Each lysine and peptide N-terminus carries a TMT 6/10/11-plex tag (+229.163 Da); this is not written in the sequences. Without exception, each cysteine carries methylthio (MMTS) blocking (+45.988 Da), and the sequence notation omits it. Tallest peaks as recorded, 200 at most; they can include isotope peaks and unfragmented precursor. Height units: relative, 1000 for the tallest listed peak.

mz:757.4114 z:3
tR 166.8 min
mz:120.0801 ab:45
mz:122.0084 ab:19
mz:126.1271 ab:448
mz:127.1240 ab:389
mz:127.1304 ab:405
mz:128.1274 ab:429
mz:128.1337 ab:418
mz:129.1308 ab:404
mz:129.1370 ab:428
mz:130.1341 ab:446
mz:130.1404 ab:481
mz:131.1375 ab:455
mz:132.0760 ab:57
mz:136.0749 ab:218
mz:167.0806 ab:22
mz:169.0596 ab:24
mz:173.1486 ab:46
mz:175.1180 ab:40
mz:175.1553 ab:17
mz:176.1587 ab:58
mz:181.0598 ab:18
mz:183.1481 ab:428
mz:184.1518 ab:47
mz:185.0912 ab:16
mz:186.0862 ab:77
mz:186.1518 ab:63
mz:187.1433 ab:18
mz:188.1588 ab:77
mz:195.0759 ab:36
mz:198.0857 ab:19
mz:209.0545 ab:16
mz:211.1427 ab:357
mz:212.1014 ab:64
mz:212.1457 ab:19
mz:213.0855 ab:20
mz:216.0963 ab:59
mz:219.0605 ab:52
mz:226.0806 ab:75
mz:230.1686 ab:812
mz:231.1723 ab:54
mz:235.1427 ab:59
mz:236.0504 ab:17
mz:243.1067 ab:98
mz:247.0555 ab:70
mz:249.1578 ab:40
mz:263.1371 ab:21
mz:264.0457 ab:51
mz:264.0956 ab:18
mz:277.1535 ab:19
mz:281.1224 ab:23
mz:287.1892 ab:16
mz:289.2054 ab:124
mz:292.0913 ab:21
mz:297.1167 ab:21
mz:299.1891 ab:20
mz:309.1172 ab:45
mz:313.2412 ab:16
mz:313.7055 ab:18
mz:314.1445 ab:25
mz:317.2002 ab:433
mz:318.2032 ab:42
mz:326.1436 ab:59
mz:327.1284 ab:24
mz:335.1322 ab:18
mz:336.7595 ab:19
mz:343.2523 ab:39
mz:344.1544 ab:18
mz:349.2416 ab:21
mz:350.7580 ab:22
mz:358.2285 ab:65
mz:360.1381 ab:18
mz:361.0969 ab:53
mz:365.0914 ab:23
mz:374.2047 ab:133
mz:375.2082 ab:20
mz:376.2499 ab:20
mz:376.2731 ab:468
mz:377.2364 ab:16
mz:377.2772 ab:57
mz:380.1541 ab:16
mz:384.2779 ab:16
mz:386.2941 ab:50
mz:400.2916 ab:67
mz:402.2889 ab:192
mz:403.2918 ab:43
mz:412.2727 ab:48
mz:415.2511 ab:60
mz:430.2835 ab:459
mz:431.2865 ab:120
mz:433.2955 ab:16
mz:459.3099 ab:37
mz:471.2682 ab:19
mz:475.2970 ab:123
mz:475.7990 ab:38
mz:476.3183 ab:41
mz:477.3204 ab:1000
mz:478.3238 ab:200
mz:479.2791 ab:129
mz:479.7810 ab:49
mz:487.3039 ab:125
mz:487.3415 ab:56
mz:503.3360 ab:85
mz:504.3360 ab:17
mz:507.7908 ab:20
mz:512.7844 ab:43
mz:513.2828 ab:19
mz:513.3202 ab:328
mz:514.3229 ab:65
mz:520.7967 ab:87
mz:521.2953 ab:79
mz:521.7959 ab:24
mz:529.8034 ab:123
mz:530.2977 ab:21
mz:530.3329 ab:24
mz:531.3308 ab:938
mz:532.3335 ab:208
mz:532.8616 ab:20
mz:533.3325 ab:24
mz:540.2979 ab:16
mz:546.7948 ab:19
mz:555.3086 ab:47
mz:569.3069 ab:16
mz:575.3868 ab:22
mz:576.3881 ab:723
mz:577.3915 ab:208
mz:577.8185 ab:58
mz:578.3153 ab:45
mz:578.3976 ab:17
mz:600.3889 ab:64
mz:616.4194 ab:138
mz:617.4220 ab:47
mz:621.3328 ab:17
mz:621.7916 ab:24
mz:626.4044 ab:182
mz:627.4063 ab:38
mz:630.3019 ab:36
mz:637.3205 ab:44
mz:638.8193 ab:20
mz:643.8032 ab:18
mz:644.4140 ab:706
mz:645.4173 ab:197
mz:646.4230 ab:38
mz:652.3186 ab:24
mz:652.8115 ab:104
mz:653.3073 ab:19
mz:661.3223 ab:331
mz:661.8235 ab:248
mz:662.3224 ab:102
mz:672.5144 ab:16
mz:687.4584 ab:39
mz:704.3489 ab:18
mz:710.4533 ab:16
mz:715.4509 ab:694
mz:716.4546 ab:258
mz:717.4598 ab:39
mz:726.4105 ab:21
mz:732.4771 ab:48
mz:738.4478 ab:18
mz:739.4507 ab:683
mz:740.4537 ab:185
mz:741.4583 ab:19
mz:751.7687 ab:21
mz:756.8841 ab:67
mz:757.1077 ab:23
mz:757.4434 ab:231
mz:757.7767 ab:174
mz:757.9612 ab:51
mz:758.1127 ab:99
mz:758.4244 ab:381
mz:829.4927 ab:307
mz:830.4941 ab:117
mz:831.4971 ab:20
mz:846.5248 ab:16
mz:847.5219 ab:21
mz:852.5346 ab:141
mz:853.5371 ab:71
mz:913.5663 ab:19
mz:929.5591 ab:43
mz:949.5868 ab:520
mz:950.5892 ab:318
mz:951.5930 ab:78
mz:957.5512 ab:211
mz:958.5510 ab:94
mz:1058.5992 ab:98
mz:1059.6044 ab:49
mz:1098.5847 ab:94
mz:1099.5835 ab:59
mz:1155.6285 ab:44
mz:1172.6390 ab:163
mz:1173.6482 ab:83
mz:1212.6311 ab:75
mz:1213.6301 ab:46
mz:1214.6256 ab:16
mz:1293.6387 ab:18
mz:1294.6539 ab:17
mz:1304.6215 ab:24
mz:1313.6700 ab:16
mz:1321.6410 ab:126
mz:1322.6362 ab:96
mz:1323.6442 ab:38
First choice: SITIANQTNCPLYVTK
Est. probability: 0.99
Modifications: only the fixed ones | Chemical formula: C94[13C]8H170N22[15N]2O29S2 | Calculated mass: 2269.2216 Da | Precursor mass error: -4.1 ppm | Cleavages seen: 15 of 15 | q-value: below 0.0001 | Measured neutral mass: 2269.212 Da
Fragment assignments:
y1 376.2731
y2 477.3204
y3 576.3881
y4 739.4507
y5 852.5346
y6 949.5868
y6^2 475.2970
y7 1098.5847
y8 1212.6311
y9 1313.6700
b1 317.2002
b2 430.2835
b3 531.3308
b4 644.4140
b5 715.4509
b6 829.4927
b7 957.5512
b8 1058.5992
b9 1172.6390
b10 1321.6410
y2-H2O 459.3099
b2-H2O 412.2727
b3-H2O 513.3202
b4-H2O 626.4044
b10-NH3 1304.6215
a1 289.2054
a2 402.2889
a3 503.3360
a4 616.4194
a5 687.4584
a7 929.5591
a10 1293.6387
int(PL-CO) 183.1481
int(AN) 186.0862
int(TN-H2O) 198.0857
int(PL) 211.1427
int(TN) 216.0963
int(CP-CO) 219.0605
int(YV-CO) 235.1427
int(NC-CO) 236.0504
int(NQ) 243.1067
int(CP) 247.0555
int(LY-CO) 249.1578
int(YV) 263.1371
int(NC) 264.0457
int(LY) 277.1535
int(ANQ) 314.1445
int(NQT-H2O) 326.1436
int(NQT) 344.1544
int(CPL) 360.1381
int(NCP) 361.0969
int(TNC) 365.0914
int(PLY) 374.2047
Y immonium 136.0749
whole tag 230.1686
tag reporter 126.1271
tag reporter 127.1240
tag reporter 127.1304
tag reporter 128.1274
tag reporter 128.1337
tag reporter 129.1308
tag reporter 129.1370
tag reporter 130.1341
tag reporter 130.1404
tag reporter 131.1375
int(PL-CO)+i 184.1518
int(PL)+i 212.1457
whole tag+i 231.1723
b1+i 318.2032
int(PLY)+i 375.2082
y1+i 377.2772
a2+i 403.2918
b2+i 431.2865
y6^2+i 475.7990
y2+i 478.3238
a3+i 504.3360
b3-H2O+i 514.3229
b3+i 532.3335
b3+2i 533.3325
y3+i 577.3915
y3+2i 578.3976
a4+i 617.4220
b4-H2O+i 627.4063
b4+i 645.4173
b4+2i 646.4230
b5+i 716.4546
b5+2i 717.4598
y4+i 740.4537
y4+2i 741.4583
b6+i 830.4941
b6+2i 831.4971
y5+i 853.5371
y6+i 950.5892
y6+2i 951.5930
b7+i 958.5510
b8+i 1059.6044
y7+i 1099.5835
b9+i 1173.6482
y8+i 1213.6301
y8+2i 1214.6256
b10+i 1322.6362
b10+2i 1323.6442

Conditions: The study's record names Mus musculus and Rattus norvegicus. Proteolysis was carried out with trypsin. The spectra were recorded on Q Exactive HF.